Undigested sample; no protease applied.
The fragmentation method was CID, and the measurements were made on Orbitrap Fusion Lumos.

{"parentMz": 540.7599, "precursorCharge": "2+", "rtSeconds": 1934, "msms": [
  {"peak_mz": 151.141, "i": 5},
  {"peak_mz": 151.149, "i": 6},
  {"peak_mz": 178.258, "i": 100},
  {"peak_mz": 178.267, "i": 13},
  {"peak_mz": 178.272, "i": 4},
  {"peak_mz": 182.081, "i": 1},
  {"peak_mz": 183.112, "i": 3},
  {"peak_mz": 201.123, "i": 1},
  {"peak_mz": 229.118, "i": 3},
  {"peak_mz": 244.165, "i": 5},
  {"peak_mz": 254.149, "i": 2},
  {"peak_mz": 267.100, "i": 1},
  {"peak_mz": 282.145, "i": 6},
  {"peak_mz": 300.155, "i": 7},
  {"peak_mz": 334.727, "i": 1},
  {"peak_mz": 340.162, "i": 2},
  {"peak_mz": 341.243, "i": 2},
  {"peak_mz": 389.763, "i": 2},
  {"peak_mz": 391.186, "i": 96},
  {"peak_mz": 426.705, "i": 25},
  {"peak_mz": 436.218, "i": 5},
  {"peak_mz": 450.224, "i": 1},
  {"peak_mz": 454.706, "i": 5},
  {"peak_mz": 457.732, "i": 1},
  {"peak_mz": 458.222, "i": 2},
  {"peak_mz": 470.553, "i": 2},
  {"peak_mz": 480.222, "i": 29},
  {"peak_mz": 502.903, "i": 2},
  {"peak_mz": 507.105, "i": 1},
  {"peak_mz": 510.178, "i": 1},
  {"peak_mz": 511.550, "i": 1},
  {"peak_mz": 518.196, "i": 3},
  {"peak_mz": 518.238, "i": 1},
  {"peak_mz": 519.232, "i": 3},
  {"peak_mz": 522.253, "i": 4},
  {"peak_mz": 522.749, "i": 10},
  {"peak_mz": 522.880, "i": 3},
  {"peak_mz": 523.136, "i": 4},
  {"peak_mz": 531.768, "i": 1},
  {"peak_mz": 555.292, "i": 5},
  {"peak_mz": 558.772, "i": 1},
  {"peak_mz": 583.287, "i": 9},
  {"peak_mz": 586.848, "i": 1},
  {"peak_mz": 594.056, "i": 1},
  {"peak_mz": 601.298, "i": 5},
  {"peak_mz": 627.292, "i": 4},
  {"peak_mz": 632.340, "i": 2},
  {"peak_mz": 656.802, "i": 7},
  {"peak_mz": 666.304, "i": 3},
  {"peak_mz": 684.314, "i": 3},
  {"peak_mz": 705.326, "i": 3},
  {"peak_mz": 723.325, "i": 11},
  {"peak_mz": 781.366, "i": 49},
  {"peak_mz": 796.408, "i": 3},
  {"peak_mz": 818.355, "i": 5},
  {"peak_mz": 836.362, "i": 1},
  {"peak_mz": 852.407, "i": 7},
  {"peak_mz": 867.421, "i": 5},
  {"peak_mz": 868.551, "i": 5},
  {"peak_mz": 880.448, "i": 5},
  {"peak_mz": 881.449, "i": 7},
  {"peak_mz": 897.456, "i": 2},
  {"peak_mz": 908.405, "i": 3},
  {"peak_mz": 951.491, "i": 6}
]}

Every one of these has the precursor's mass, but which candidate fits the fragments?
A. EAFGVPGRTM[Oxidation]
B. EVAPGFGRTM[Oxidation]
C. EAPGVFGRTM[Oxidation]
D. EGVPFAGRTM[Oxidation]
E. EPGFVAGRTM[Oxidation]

The peptide is EVAPGFGRTM[Oxidation] (B). Matches (b and y ions) = 5 for A, 11 for B, 6 for C, 4 for D and 4 for E.

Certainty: 0.99
Fragment assignments:
391.19	y7^2+
781.37	y7
480.22	y4
426.71	y8^2+
583.29	b6-18
300.16	b3
852.41	y8
282.15	b3-18
436.22	b5-18
601.30	b6
627.29	y5
666.30	y6-18
229.12	b2
684.31	y6
796.41	b8-18
897.46	b9-18
267.10	y2
201.12	a2